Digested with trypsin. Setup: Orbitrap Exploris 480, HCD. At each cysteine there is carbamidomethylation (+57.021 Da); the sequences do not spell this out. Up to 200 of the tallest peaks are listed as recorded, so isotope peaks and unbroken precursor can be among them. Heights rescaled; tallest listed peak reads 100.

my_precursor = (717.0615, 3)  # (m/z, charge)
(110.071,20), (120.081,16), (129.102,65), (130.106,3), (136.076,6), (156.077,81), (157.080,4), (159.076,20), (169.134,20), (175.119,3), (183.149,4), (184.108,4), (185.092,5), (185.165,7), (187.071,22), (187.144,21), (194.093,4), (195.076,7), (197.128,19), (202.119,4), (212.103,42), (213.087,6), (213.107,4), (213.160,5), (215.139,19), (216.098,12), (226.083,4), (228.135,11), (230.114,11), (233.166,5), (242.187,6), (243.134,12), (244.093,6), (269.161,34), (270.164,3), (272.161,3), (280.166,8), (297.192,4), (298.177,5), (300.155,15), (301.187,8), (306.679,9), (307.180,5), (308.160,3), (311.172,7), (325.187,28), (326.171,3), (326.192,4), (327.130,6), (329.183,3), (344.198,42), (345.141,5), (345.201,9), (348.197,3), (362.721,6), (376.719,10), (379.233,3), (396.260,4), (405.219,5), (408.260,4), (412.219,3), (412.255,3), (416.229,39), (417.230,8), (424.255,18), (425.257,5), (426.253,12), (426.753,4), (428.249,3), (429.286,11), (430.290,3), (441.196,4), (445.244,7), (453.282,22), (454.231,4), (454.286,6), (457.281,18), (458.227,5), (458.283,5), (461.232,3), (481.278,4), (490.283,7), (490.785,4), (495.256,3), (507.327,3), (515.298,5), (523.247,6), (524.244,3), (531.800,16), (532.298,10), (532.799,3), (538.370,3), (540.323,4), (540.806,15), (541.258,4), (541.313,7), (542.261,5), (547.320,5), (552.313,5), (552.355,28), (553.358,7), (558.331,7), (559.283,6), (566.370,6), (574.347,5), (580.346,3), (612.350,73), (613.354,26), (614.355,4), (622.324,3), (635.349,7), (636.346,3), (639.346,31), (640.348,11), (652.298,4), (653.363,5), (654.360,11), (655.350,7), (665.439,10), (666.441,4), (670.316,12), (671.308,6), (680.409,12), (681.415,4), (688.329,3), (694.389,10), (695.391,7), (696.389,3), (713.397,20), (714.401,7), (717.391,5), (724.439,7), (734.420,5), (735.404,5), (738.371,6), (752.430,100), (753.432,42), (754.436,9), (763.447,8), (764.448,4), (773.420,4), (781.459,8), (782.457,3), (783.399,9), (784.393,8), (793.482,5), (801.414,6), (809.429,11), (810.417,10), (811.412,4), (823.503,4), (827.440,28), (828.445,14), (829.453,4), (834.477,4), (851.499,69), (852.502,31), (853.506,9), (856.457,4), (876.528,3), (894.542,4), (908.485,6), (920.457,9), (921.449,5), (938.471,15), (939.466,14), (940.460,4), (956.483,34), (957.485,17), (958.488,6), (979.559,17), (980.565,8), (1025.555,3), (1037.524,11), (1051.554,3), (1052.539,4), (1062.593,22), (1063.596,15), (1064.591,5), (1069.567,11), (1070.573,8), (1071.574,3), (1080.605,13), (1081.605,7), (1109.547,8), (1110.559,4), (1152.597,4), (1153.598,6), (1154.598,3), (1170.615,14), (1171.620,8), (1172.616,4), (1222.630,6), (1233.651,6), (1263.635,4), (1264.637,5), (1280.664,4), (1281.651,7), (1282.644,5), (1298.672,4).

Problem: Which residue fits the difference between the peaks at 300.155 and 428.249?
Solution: Gap of 128.094 observed, consistent with residue mass 128.095 for lysine (K).

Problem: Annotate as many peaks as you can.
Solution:
156.077 → y(1) +H
269.161 → y(2) +I
416.229 → y(3) +F
515.298 → y(4) +V
612.350 → y(5) +P
306.679 → y(5)^2+
713.397 → y(6) +T
827.440 → y(7) +N
956.483 → y(8) +E
1069.567 → y(9) +L
1170.615 → y(10) +T
1298.672 → y(11) +Q
187.071 → b(2) +DA
300.155 → b(3) +I
428.249 → b(4) +K
639.346 → b(6) +PN
752.430 → b(7) +L
376.719 → b(7)^2+
851.499 → b(8) +V
426.253 → b(8)^2+
979.559 → b(9) +Q
490.283 → b(9)^2+
1080.605 → b(10) +T
540.806 → b(10)^2+
348.197 → y(6)-H2O^2+
809.429 → y(7)-H2O
810.417 → y(7)-NH3
405.219 → y(7)-H2O^2+
938.471 → y(8)-H2O
1051.554 → y(9)-H2O
1052.539 → y(9)-NH3
1152.597 → y(10)-H2O
1153.598 → y(10)-NH3
1280.664 → y(11)-H2O
1281.651 → y(11)-NH3
622.324 → b(6)-NH3
311.172 → b(6)-H2O^2+
734.420 → b(7)-H2O
735.404 → b(7)-NH3
834.477 → b(8)-NH3
481.278 → b(9)-H2O^2+
1062.593 → b(10)-H2O
531.800 → b(10)-H2O^2+
653.363 → b(12)-NH3^2+
159.076 → a(2)
272.161 → a(3)
724.439 → a(7)
823.503 → a(8)
169.134 → internal PV-CO
184.108 → internal PN-CO
185.165 → internal LV-CO
187.144 → internal TL-CO
197.128 → internal PV
202.119 → internal QT-CO
212.103 → internal PN
213.160 → internal LV
215.139 → internal TL
216.098 → internal NT
226.083 → internal EN-H2O
228.135 → internal NL
230.114 → internal QT
242.187 → internal IK
243.134 → internal LE
244.093 → internal EN
280.166 → internal TPV-H2O
298.177 → internal TPV
325.187 → internal PNL
327.130 → internal ENT-H2O
329.183 → internal VQT
344.198 → internal PVF
345.141 → internal ENT
412.219 → internal NTPV
424.255 → internal PNLV
445.244 → internal TPVF
453.282 → internal IKPN
457.281 → internal PVFI
458.227 → internal TLEN
552.313 → internal PNLVQ
110.071 → imm. H
120.081 → imm. F
157.080 → y(1) iso1
213.107 → internal PN iso1
270.164 → y(2) iso1
307.180 → y(5)^2+ iso1
326.192 → internal PNL iso1
345.201 → internal PVF iso1
417.230 → y(3) iso1
425.257 → internal PNLV iso1
426.753 → b(8)^2+ iso1
454.286 → internal IKPN iso1
458.283 → internal PVFI iso1
490.785 → b(9)^2+ iso1
532.298 → b(10)-H2O^2+ iso1
532.799 → b(10)-H2O^2+ iso2
613.354 → y(5) iso1
614.355 → y(5) iso2
640.348 → b(6) iso1
714.401 → y(6) iso1
753.432 → b(7) iso1
754.436 → b(7) iso2
828.445 → y(7) iso1
829.453 → y(7) iso2
852.502 → b(8) iso1
853.506 → b(8) iso2
957.485 → y(8) iso1
958.488 → y(8) iso2
980.565 → b(9) iso1
1063.596 → b(10)-H2O iso1
1064.591 → b(10)-H2O iso2
1070.573 → y(9) iso1
1071.574 → y(9) iso2
1081.605 → b(10) iso1
1154.598 → y(10)-NH3 iso1
1171.620 → y(10) iso1
1172.616 → y(10) iso2
1282.644 → y(11)-NH3 iso1

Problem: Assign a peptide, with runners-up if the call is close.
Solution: DAIKPNLVQTLENTPVFIH [99%]

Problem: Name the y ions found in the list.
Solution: y1, y2, y3, y4, y5, y6, y7, y8, y9, y10 and y11.